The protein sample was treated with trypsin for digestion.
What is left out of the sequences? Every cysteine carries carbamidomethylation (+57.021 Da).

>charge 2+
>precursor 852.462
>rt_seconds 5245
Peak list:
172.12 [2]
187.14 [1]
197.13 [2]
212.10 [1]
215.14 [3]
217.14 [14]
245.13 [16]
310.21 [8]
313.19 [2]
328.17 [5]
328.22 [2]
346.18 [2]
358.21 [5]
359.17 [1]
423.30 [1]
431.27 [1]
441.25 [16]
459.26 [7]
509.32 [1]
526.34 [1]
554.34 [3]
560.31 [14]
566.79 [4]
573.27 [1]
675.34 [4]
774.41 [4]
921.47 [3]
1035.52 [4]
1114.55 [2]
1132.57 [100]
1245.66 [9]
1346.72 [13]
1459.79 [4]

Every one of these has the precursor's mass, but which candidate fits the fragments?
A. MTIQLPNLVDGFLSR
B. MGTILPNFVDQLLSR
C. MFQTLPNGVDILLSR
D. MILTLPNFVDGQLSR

(D)
Number of matched b and y ions: 1 for A, 0 for B, 0 for C and 13 for D.

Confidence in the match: high
Fragment annotation:
- 1132.57: y10+
- 441.25: b4-H2O+
- 245.13: b2+
- 560.31: y5+
- 217.14: a2+
- 1346.72: y12+
- 1245.66: y11+
- 310.21: internal-ILT-H2O
- 459.26: b4+
- 358.21: b3+
- 1459.79: y13+
- 566.79: y10++
- 675.34: y6+
- 1035.52: y9+
- 774.41: y7+
- 921.47: y8+
- 554.34: b5-H2O+
- 215.14: internal-LT
- 1114.55: y10-H2O+
- 328.22: internal-ILT
- 197.13: internal-LT-H2O
- 431.27: a4+
- 212.10: internal-PN
- 359.17: internal-PNF
- 187.14: internal-LT-CO
- 573.27: internal-PNFVD